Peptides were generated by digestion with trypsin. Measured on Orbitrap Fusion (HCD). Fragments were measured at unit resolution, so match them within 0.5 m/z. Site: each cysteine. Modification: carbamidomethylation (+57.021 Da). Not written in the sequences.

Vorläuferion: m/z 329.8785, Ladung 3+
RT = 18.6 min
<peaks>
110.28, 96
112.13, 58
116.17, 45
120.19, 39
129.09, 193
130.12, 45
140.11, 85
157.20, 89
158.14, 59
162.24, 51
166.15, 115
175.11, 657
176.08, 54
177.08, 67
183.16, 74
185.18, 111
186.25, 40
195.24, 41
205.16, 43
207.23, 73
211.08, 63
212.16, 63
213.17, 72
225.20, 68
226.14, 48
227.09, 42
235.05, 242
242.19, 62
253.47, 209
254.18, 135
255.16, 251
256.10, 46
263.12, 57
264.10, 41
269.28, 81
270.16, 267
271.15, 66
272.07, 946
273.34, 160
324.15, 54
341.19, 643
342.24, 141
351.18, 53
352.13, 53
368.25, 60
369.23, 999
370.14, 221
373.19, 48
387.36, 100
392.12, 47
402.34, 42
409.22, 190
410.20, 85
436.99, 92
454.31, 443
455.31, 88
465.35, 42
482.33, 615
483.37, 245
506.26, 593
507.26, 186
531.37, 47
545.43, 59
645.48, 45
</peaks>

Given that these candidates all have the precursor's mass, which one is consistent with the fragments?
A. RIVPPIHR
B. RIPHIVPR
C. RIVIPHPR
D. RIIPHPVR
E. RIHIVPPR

Candidate C.

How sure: almost certain, 99%
Identified fragments: 369.23 (b3), 272.07 (y2), 175.11 (y1), 341.19 (a3), 482.33 (b4), 506.26 (y4), 270.16 (b2), 255.16 (y2-NH3), 483.37 (b4 isotope), 370.14 (b3 isotope), 129.09 (a1), 409.22 (y3), 507.26 (y4 isotope), 185.18 (b3 2+)